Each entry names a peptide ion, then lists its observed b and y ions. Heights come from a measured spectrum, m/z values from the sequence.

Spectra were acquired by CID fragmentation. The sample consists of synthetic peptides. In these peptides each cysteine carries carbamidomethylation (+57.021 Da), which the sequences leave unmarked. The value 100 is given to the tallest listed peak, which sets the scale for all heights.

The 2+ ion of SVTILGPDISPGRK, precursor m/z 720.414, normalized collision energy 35
- 288.155; 7 "b3+"
- 303.214; 1 "y2+"
- 360.235; 1 "y3+"
- 401.239; 8 "b4+"
- 435.246; 2 "y8++"
- 457.288; 15 "y4+"
- 463.756; 6 "y9++"
- 514.324; 6 "b5+"
- 520.298; 12 "y10++"
- 544.320; 20 "y5+"
- 571.345; 5 "b6+"
- 576.840; 9 "y11++"
- 627.364; 28 "y12++"
- 647.362; 1 "b13++"
- 657.404; 38 "y6+"
- 668.398; 1 "b7+"
- 676.898; 2 "y13++"
- 772.431; 2 "y7+"
- 783.425; 7 "b8+"
- 869.484; 46 "y8+"
- 896.509; 2 "b9+"
- 926.505; 100 "y9+"
- 983.541; 2 "b10+"
- 1039.589; 30 "y10+"
- 1080.594; 1 "b11+"
- 1137.615; 1 "b12+"
- 1152.674; 3 "y11+"
- 1253.721; 3 "y12+"
- 1293.716; 3 "b13+"

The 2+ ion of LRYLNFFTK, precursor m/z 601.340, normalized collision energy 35
- 248.160; 32 "y2+"
- 270.192; 8 "b2+"
- 328.674; 1 "y5++"
- 330.695; 1 "b5++"
- 385.216; 1 "y6++"
- 395.229; 19 "y3+"
- 404.229; 3 "b6++"
- 433.256; 3 "b3+"
- 466.747; 1 "y7++"
- 477.763; 3 "b7++"
- 528.287; 18 "b8++"
- 542.297; 14 "y4+"
- 544.798; 5 "y8++"
- 546.340; 13 "b4+"
- 656.340; 11 "y5+"
- 660.383; 27 "b5+"
- 769.424; 5 "y6+"
- 807.451; 59 "b6+"
- 932.488; 27 "y7+"
- 954.520; 100 "b7+"
- 1055.567; 49 "b8+"
- 1088.589; 1 "y8+"

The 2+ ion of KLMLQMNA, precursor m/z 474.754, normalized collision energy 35
- 204.098; 22 "y2+"
- 242.186; 13 "b2+"
- 307.688; 1 "b5++"
- 335.138; 63 "y3+"
- 373.209; 45 "b6++"
- 373.227; 45 "b3+"
- 430.230; 59 "b7++"
- 463.197; 38 "y4+"
- 486.311; 51 "b4+"
- 576.281; 38 "y5+"
- 614.369; 100 "b5+"
- 707.321; 17 "y6+"
- 745.410; 61 "b6+"
- 820.406; 1 "y7+"
- 859.453; 17 "b7+"

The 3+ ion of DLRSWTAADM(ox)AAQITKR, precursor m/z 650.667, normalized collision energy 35
- 175.119; 1 "y1+"
- 193.113; 1 "b3++"
- 229.118; 2 "b2+"
- 259.176; 1 "y4++"
- 303.214; 9 "y2+"
- 323.206; 5 "y5++"
- 358.724; 25 "y6++"
- 380.193; 2 "b6++"
- 385.219; 14 "b3+"
- 394.243; 18 "y7++"
- 404.262; 45 "y3+"
- 415.711; 5 "b7++"
- 451.230; 7 "b8++"
- 467.761; 60 "y8++"
- 472.251; 6 "b4+"
- 508.743; 17 "b9++"
- 517.346; 68 "y4+"
- 525.274; 27 "y9++"
- 560.793; 24 "y10++"
- 582.261; 27 "b10++"
- 596.311; 20 "y11++"
- 617.780; 26 "b11++"
- 645.404; 24 "y5+"
- 653.298; 2 "b12++"
- 658.331; 17 "b5+"
- 716.441; 100 "y6+"
- 717.328; 37 "b13++"
- 739.875; 7 "y13++"
- 759.378; 29 "b6+"
- 773.870; 13 "b14++"
- 783.391; 20 "y14++"
- 787.478; 74 "y7+"
- 824.393; 9 "b15++"
- 830.416; 57 "b7+"
- 861.441; 5 "y15++"
- 888.441; 10 "b16++"
- 901.453; 56 "b8+"
- 934.514; 11 "y8+"
- 1016.480; 73 "b9+"
- 1049.541; 15 "y9+"
- 1120.578; 4 "y10+"
- 1163.515; 7 "b10+"
- 1191.615; 2 "y11+"
- 1234.552; 7 "b11+"
- 1305.589; 8 "b12+"
- 1433.648; 2 "b13+"
- 1546.732; 1 "b14+"
- 1647.780; 1 "b15+"

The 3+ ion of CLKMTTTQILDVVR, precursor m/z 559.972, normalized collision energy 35
- 175.119; 5 "y1+"
- 187.132; 5 "y3++"
- 267.132; 1 "b4++"
- 274.122; 8 "b2+"
- 274.187; 8 "y2+"
- 301.187; 3 "y5++"
- 357.729; 10 "y6++"
- 368.180; 2 "b6++"
- 373.256; 9 "y3+"
- 402.217; 6 "b3+"
- 418.704; 8 "b7++"
- 421.758; 10 "y7++"
- 472.282; 9 "y8++"
- 482.733; 37 "b8++"
- 488.283; 39 "y4+"
- 533.257; 8 "b4+"
- 539.275; 100 "b9++"
- 573.330; 1 "y10++"
- 595.817; 32 "b10++"
- 601.367; 65 "y5+"
- 634.305; 5 "b5+"
- 653.331; 16 "b11++"
- 702.865; 7 "b12++"
- 714.451; 24 "y6+"
- 735.353; 6 "b6+"
- 752.399; 12 "b13++"
- 759.440; 1 "y13++"
- 836.400; 9 "b7+"
- 842.509; 9 "y7+"
- 964.459; 9 "b8+"
- 1077.543; 2 "b9+"
- 1145.652; 1 "y10+"
- 1190.627; 1 "b10+"
- 1276.693; 1 "y11+"

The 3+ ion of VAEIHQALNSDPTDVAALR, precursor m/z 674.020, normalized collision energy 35
- 288.203; 3 "y2+"
- 300.155; 1 "b3+"
- 359.240; 6 "y3+"
- 373.214; 1 "y7++"
- 375.201; 1 "b7++"
- 413.239; 14 "b4+"
- 421.740; 46 "y8++"
- 430.277; 19 "y4+"
- 479.254; 3 "y9++"
- 488.764; 12 "b9++"
- 529.346; 10 "y5+"
- 532.280; 10 "b10++"
- 550.298; 2 "b5+"
- 579.791; 6 "y11++"
- 589.794; 100 "b11++"
- 636.333; 3 "y12++"
- 638.320; 3 "b12++"
- 644.373; 11 "y6+"
- 678.357; 1 "b6+"
- 688.844; 2 "b13++"
- 735.881; 1 "y14++"
- 745.420; 9 "y7+"
- 746.357; 10 "b14++"
- 749.394; 9 "b7+"
- 795.892; 11 "b15++"
- 804.410; 4 "y15++"
- 831.410; 7 "b16++"
- 842.473; 73 "y8+"
- 860.952; 2 "y16++"
- 862.478; 16 "b8+"
- 866.929; 3 "b17++"
- 923.471; 5 "b18++"
- 925.474; 4 "y17++"
- 957.500; 8 "y9+"
- 960.992; 1 "y18++"
- 976.521; 3 "b9+"
- 1044.532; 6 "y10+"
- 1063.553; 3 "b10+"
- 1158.575; 2 "y11+"
- 1178.580; 31 "b11+"
- 1376.680; 1 "b13+"

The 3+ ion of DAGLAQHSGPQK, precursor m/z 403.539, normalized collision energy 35
- 138.089; 1 "y2++"
- 147.113; 1 "y1+"
- 186.616; 1 "y3++"
- 187.071; 23 "b2+"
- 215.126; 1 "y4++"
- 244.093; 7 "b3+"
- 275.171; 3 "y2+"
- 327.172; 5 "y6++"
- 347.169; 2 "b7++"
- 357.177; 15 "b4+"
- 391.201; 42 "y7++"
- 419.196; 2 "b9++"
- 426.720; 100 "y8++"
- 428.214; 10 "b5+"
- 429.246; 2 "y4+"
- 516.278; 1 "y5+"
- 547.291; 5 "y11++"
- 556.273; 4 "b6+"
- 653.337; 1 "y6+"
- 693.331; 1 "b7+"

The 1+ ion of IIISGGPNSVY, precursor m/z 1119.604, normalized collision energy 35
- 368.182; 1 "y3+"
- 427.292; 1 "b4+"
- 482.225; 3 "y4+"
- 484.313; 1 "b5+"
- 541.334; 2 "b6+"
- 579.277; 22 "y5+"
- 636.299; 9 "y6+"
- 638.387; 1 "b7+"
- 693.320; 16 "y7+"
- 752.430; 11 "b8+"
- 780.352; 36 "y8+"
- 839.462; 25 "b9+"
- 893.436; 43 "y9+"
- 938.531; 100 "b10+"
- 1006.520; 1 "y10+"

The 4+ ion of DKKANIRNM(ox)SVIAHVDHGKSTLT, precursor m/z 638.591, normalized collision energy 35
- 186.440; 1 "b5+++"
- 222.134; 1 "b4++"
- 224.134; 1 "b6+++"
- 233.150; 2 "y2+"
- 244.129; 9 "b2+"
- 275.166; 1 "y5++"
- 276.168; 2 "b7+++"
- 279.156; 1 "b5++"
- 303.676; 1 "y6++"
- 314.182; 2 "b8+++"
- 334.197; 1 "y3+"
- 363.194; 1 "b9+++"
- 372.206; 13 "y7++"
- 372.224; 13 "b3+"
- 389.204; 1 "y11+++"
- 392.205; 2 "b10+++"
- 413.748; 2 "b7++"
- 421.229; 2 "y4+"
- 425.228; 3 "b11+++"
- 429.719; 6 "y8++"
- 443.261; 3 "b4+"
- 470.770; 4 "b8++"
- 479.254; 13 "y9++"
- 488.932; 1 "y14+++"
- 532.288; 23 "b14+++"
- 537.943; 4 "y15+++"
- 544.287; 8 "b9++"
- 547.783; 8 "y10++"
- 549.324; 4 "y5+"
- 557.304; 13 "b5+"
- 565.310; 28 "b15+++"
- 575.958; 15 "y16+++"
- 603.653; 34 "b16+++"
- 606.346; 25 "y6+"
- 639.844; 1 "y12++"
- 665.686; 5 "y18+++"
- 668.346; 7 "b18+++"
- 670.388; 4 "b6+"
- 689.378; 4 "y13++"
- 693.880; 14 "b12++"
- 703.701; 10 "y19+++"
- 711.044; 20 "b19+++"
- 729.398; 33 "b13++"
- 732.894; 4 "y14++"
- 743.405; 37 "y7+"
- 773.738; 13 "b21+++"
- 806.412; 15 "y15++"
- 811.432; 100 "b22+++"
- 826.489; 3 "b7+"
- 847.462; 12 "b15++"
- 858.432; 17 "y8+"
- 863.433; 3 "y16++"
- 904.975; 19 "b16++"
- 940.532; 1 "b8+"
- 941.484; 2 "y17++"
- 957.500; 7 "y9+"
- 973.505; 1 "b17++"
- 1055.047; 1 "y19++"
- 1087.568; 1 "b9+"
- 1090.566; 1 "y20++"
- 1094.559; 3 "y10+"
- 1109.579; 1 "b20++"
- 1154.613; 1 "y21++"
- 1165.596; 1 "y11+"
- 1174.600; 1 "b10+"
- 1216.645; 1 "b22++"
- 1273.668; 1 "b11+"
- 1278.680; 1 "y12+"
- 1386.752; 1 "b12+"
- 1457.789; 1 "b13+"

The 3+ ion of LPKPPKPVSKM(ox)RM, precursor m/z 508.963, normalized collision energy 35
- 150.058; 6 "y1+"
- 170.123; 1 "b3++"
- 211.144; 4 "b2+"
- 227.101; 3 "y3++"
- 267.176; 1 "b5++"
- 291.149; 1 "y4++"
- 306.159; 1 "y2+"
- 331.223; 1 "b6++"
- 334.665; 2 "y5++"
- 339.239; 7 "b3+"
- 379.750; 3 "b7++"
- 384.199; 6 "y6++"
- 429.284; 8 "b8++"
- 432.725; 12 "y7++"
- 436.292; 3 "b4+"
- 453.195; 81 "y3+"
- 472.800; 10 "b9++"
- 533.345; 2 "b5+"
- 536.847; 3 "b10++"
- 545.299; 10 "y9++"
- 581.290; 5 "y4+"
- 593.825; 85 "y10++"
- 610.365; 6 "b11++"
- 657.873; 25 "y11++"
- 661.440; 8 "b6+"
- 668.322; 8 "y5+"
- 688.416; 100 "b12++"
- 706.399; 16 "y12++"
- 758.492; 1 "b7+"
- 767.390; 2 "y6+"
- 857.561; 1 "b8+"
- 864.443; 3 "y7+"
- 944.593; 1 "b9+"
- 992.538; 1 "y8+"
- 1072.688; 1 "b10+"
- 1089.591; 1 "y9+"
- 1186.644; 1 "y10+"